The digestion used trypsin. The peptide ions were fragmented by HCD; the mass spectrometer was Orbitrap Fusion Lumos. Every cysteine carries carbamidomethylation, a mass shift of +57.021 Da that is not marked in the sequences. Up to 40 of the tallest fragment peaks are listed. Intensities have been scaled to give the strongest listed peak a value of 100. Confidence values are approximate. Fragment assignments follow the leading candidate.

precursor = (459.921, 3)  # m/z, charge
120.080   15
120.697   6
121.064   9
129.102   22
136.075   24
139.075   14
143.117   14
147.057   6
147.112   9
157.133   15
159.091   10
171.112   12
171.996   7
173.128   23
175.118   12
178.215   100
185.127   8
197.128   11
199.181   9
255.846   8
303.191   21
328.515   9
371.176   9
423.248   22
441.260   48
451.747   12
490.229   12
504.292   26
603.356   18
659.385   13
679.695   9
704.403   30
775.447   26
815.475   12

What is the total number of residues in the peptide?
12 residues in total.

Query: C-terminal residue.
Arginine, R.

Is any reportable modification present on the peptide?
Yes. Modification entry: a diglycine remnant of ubiquitin on K10.

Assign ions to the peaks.
704.403 (y5); 504.292 (y3); 775.447 (y6); 603.356 (y4); 120.080 (imm(F)); 143.117 (a2); 490.229 (b5); 171.112 (b2); 175.118 (y1)

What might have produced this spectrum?
IGDFGLATVK[GG]SR (99%)

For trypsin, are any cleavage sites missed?
The peptide contains none.

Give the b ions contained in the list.
b2 and b5.

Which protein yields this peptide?
Serine/threonine-protein kinase B-raf (BRAF, P15056), residues 592 to 603; it is shared, with other genes numbering 1.